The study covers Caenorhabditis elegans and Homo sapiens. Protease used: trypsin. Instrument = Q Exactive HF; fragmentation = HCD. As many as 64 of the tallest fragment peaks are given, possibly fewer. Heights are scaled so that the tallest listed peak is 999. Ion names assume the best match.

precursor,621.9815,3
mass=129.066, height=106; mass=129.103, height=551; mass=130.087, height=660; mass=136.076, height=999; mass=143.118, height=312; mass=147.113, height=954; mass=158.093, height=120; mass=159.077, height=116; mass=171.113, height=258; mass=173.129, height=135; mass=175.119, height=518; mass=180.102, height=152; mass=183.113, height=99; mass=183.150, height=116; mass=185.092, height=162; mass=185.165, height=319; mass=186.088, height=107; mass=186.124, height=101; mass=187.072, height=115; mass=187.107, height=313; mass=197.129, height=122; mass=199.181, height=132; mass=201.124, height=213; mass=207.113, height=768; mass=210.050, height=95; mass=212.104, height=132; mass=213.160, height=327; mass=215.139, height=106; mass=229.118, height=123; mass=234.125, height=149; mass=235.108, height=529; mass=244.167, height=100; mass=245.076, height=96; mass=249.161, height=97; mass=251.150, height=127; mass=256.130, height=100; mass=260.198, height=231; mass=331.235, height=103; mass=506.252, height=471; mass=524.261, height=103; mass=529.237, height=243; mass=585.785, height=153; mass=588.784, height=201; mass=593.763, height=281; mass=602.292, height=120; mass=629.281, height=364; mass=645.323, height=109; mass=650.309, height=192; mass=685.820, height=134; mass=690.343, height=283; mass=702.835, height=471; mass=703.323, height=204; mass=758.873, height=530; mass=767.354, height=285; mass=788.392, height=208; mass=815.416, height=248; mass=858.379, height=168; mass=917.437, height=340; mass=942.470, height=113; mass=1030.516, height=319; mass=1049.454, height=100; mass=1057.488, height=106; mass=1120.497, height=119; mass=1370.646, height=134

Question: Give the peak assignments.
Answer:
  129.103 y1-H2O
  130.087 y1-NH3
  136.076 immonium Y
  147.113 y1
  201.124 internal-LD-CO
  207.113 a2
  229.118 internal-LD
  234.125 b4-H2O(2+)
  235.108 b2
  245.076 internal-DE
  251.150 internal-IH
  260.198 y2
  331.235 y3
  506.252 y12(3+)
  524.261 b8(2+)
  529.237 internal-RQDE
  588.784 b9(2+)
  645.323 b10(2+)
  690.343 y11(2+)
  702.835 b11(2+)
  758.873 y12(2+)
  767.354 b12(2+)
  815.416 y13(2+)

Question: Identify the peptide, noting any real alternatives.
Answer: AYIHYRQDELDEAIK
Match probability: 0.99